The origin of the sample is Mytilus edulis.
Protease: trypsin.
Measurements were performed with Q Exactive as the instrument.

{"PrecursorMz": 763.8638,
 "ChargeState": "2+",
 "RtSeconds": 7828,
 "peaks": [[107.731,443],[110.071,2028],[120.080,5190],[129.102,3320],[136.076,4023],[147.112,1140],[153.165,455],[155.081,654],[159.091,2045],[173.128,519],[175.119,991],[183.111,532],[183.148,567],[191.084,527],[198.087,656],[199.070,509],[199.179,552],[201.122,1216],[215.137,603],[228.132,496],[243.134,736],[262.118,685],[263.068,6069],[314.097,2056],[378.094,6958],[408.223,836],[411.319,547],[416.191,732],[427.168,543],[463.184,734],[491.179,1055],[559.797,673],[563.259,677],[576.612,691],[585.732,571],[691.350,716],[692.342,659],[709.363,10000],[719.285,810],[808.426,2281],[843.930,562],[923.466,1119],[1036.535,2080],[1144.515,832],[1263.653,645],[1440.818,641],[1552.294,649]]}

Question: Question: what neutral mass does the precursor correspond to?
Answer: M = (m/z − 1.00728) × 2 = 1525.713 Da.

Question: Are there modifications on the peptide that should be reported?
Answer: Yes, record oxidation on M1.

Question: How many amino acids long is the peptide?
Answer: 13 residues in total.

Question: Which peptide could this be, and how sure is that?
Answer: M[+15.9949]DDILDVPGFNFK - 99%

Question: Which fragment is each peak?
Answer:
- 120.080: immonium F
- 129.102: y1-H2O
- 147.112: y1
- 155.081: PG internal
- 199.070: b2-CH4SO
- 262.118: FN internal
- 263.068: b2
- 314.097: b3-CH4SO
- 378.094: b3
- 408.223: y3
- 416.191: PGFN internal
- 463.184: a4
- 491.179: b4
- 563.259: PGFNF internal
- 692.342: y6-NH3
- 709.363: y6
- 719.285: b6
- 808.426: y7
- 923.466: y8
- 1036.535: y9

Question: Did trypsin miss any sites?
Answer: No site was missed.